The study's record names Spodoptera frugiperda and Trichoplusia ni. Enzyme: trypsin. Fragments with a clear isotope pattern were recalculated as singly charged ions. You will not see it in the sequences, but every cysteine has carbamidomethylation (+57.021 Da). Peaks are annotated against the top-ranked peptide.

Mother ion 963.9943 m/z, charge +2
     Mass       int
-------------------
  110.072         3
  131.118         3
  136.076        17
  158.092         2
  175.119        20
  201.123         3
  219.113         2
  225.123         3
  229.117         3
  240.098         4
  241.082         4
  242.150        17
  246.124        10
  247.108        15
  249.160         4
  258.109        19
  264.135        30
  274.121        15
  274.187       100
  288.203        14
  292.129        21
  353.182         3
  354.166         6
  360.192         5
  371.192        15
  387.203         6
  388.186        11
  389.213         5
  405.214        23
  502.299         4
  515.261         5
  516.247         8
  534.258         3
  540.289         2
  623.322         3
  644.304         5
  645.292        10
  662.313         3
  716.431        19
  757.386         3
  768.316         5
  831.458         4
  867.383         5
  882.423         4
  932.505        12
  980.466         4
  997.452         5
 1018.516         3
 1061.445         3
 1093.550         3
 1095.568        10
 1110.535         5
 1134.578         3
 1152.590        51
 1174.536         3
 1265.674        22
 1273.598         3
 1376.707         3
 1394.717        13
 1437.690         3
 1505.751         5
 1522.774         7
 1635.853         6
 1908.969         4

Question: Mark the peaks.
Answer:
- 136.076: Imm-Y
- 158.092: y1-NH3
- 175.119: y1
- 201.123: int LD-CO
- 229.117: int LD
- 240.098: int QE-H2O
- 242.150: int LQ
- 258.109: int QE
- 264.135: a2
- 274.121: b2-H2O
- 274.187: y2
- 292.129: b2
- 353.182: int LQE-H2O
- 371.192: int LQE
- 387.203: b3-H2O
- 388.186: b3-NH3
- 389.213: y3
- 405.214: b3
- 502.299: y4
- 515.261: b4-H2O
- 516.247: b4-NH3
- 534.258: int YLQE
- 644.304: b5-H2O
- 645.292: b5-NH3
- 662.313: b5
- 716.431: y6
- 757.386: b6-H2O
- 831.458: y7
- 932.505: y8
- 1095.568: y9
- 1134.578: y10-H2O
- 1152.590: y10
- 1265.674: y11
- 1376.707: y12-H2O
- 1394.717: y12
- 1505.751: y13-NH3
- 1522.774: y13
- 1635.853: y14

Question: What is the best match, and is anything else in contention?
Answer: {"QYLQEIGYTDTILDVR": "almost certain, 99%"}

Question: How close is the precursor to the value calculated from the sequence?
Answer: Theoretical m/z = 963.9940, thus error = +0.3 ppm.

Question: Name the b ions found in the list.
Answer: b2, b3 and b5.